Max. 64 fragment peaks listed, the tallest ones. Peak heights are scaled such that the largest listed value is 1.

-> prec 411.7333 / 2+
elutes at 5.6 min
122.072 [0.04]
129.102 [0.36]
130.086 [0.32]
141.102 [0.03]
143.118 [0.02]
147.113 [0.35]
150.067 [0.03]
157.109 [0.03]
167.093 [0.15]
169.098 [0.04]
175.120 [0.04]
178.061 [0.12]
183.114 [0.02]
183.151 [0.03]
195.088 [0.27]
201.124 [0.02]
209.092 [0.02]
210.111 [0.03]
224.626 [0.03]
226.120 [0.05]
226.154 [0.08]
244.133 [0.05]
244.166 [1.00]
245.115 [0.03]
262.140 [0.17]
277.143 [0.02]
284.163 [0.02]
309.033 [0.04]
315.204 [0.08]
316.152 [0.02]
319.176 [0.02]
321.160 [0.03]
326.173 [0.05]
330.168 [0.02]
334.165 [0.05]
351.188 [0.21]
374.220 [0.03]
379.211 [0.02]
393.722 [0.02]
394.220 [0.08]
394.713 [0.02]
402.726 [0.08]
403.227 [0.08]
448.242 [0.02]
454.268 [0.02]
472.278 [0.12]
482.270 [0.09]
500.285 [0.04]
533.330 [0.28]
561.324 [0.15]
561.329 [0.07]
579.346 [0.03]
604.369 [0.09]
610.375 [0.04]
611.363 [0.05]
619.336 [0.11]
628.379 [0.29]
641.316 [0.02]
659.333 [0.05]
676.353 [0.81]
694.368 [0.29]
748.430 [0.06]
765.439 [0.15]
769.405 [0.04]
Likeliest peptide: GHRPLDK (0.99)
Elemental formula: C35H59N13O10
Mass error: +1.5 ppm
Explained intensity: 60%
Backbone bonds with an ion: 6 of 6
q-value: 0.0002
Protein's organism: Homo sapiens
Order not shown by the fragments: none
Annotation: y1-H2O 129.102; y1-NH3 130.086; y1 147.113; a2 167.093; b2 195.088; b4 2+ 224.626; y2-H2O 244.133; y2-NH3 245.115; y2 262.140; internal PLD 326.173; b6-NH3 2+ 330.168; b3-NH3 334.165; b3 351.188; y6-H2O 2+ 374.220; precursor-H2O 2+ 402.726; precursor-H2O 2+ isotope 403.227; b4 448.242; y4-H2O 454.268; y4 472.278; internal RPLD 482.270; a5 533.330; b5 561.324; y5 628.379; b6-NH3 659.333; b6 676.353; y6 765.439

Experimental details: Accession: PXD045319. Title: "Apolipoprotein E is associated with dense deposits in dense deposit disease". The biological material was derived from Homo sapiens. The sample: material: laser-microdissected glomeruli (FFPE kidney biopsy). Cleaved with trypsin.